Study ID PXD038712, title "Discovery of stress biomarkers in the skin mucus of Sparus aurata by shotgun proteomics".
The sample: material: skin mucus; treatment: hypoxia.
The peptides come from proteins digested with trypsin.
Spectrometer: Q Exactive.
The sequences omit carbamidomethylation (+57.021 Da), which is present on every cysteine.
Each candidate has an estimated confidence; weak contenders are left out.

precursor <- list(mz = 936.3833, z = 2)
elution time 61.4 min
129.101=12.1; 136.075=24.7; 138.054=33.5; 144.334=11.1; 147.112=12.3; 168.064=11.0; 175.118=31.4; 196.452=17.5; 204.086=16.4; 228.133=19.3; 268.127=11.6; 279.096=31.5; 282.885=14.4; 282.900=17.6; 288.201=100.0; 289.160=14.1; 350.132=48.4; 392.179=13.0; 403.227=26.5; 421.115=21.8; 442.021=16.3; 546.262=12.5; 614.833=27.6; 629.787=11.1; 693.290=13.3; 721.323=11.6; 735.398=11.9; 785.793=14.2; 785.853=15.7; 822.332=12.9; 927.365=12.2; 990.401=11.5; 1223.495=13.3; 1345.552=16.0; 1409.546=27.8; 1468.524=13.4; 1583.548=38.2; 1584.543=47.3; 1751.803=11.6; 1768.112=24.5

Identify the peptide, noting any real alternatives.
YDALGEDTNAEM(+15.99)GAENR, high

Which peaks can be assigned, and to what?
| m/z | ion |
|---|---|
| 175.118 | y1 |
| 289.160 | y2 |
| 546.262 | y5 |
| 693.290 | y6 |
| 822.332 | y7 |
| 1223.495 | y11 |
| 1409.546 | y13 |
| 279.096 | b2 |
| 350.132 | b3 |
| 990.401 | y9-NH3 |
| 1345.552 | y13-CH4SO |
| 927.365 | precursor-H2O++ |
| 136.075 | Imm-Y |

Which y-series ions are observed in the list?
y1, y2, y5, y6, y7, y11 and y13.

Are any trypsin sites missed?
No missed sites.